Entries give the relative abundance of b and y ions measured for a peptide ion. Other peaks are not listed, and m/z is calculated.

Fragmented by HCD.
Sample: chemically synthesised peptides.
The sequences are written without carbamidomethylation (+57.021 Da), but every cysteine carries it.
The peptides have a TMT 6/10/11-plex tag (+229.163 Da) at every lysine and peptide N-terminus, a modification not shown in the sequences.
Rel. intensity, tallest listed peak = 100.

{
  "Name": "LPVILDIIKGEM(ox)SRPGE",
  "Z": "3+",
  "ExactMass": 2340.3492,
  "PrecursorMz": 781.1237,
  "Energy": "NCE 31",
  "mzs": [302.135,343.254,458.236,539.375,545.268,618.316,652.460,674.858,692.303,731.400,761.013,765.544,788.914,825.534,845.456,878.367,880.570,899.052,901.998,1000.058],
  "intensities": [14,100,3,5,3,5,5,5,5,65,3,3,5,11,4,6,28,2,2,63],
  "label": ["y3","b1","y4","b3","y5","y9++","b4","y10++","y6","y11++","b10++","b5","y12++","b11++","y13++","y8","b6","b12++","y14++","y16++"]
}

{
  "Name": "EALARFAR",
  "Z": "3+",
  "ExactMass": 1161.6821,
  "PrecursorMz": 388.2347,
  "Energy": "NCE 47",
  "mzs": [175.119,246.156,310.685,359.213,385.740,393.224,402.746,430.250,543.334,614.371],
  "intensities": [57,16,2,100,5,21,5,62,14,4],
  "label": ["y1","y2","y5++","b1","b5++","y3","y7++","b2","b3","b4"]
}

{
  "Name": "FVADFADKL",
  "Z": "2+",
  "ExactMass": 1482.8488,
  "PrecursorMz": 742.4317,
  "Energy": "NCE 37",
  "mzs": [377.239,476.307,489.360,547.344,604.387,662.371,675.424,676.884,809.440,822.492,880.477,937.519,995.504,1008.556,1107.625],
  "intensities": [82,47,100,21,16,76,15,14,15,38,10,13,38,24,18],
  "label": ["b1","b2","y2","b3","y3","b4","y4","b8++","b5","y5","b6","y6","b7","y7","y8"]
}

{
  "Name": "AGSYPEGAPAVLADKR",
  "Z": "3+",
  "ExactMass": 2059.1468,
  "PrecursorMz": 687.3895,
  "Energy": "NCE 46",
  "mzs": [175.119,266.692,301.207,324.206,358.229,359.724,416.266,445.261,465.800,532.377,549.845,585.364,608.324,613.875,647.404,705.377,718.441,726.922,831.525,834.419,891.441,930.593,962.478,1001.630,1059.531,1098.683,1130.568,1169.720,1226.742,1355.784,1452.837],
  "intensities": [29,40,21,1,32,1,4,86,2,62,9,1,100,2,3,2,6,2,8,15,24,4,15,4,1,15,3,1,4,2,4],
  "label": ["y1","y2++","b1","y3++","b2","y4++","y5++","b3","y6++","y2","y8++","y9++","b4","y10++","y3","b5","y4","y12++","y5","b6","b7","y6","b8","y7","b9","y8","b10","y9","y10","y11","y12"]
}

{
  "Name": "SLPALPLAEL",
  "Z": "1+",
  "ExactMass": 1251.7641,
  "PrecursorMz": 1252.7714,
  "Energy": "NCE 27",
  "mzs": [317.202,430.286,527.339,542.318,598.376,655.403,711.460,808.513,823.492,921.597,936.576,992.634,1121.677],
  "intensities": [4,26,2,14,22,4,100,2,18,12,4,14,15],
  "label": ["b1","b2","b3","y5","b4","y6","b5","b6","y8","b7","y9","b8","b9"]
}